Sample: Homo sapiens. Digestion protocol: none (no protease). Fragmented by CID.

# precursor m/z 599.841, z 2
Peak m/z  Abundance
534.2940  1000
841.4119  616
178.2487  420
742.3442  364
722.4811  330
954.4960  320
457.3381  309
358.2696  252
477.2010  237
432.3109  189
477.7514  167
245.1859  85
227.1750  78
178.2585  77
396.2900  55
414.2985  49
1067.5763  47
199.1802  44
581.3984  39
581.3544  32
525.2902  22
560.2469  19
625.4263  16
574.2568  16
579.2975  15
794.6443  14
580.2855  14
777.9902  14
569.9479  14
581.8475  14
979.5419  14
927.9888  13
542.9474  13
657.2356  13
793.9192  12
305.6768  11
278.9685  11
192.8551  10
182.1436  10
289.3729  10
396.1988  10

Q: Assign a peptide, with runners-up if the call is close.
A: SLM(ox)EPPAVLLL (firm, 99%)

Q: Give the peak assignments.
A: 227.1750 y2-H2O; 245.1859 y2; 358.2696 y3; 457.3381 y4; 477.2010 b4; 574.2568 b5; 625.4263 y6; 722.4811 y7; 742.3442 b7; 841.4119 b8; 954.4960 b9; 1067.5763 b10

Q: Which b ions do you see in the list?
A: b4, b5, b7, b8, b9 and b10.

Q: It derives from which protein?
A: Cyclin-A1 (CCNA1, P78396), residues 454 to 464.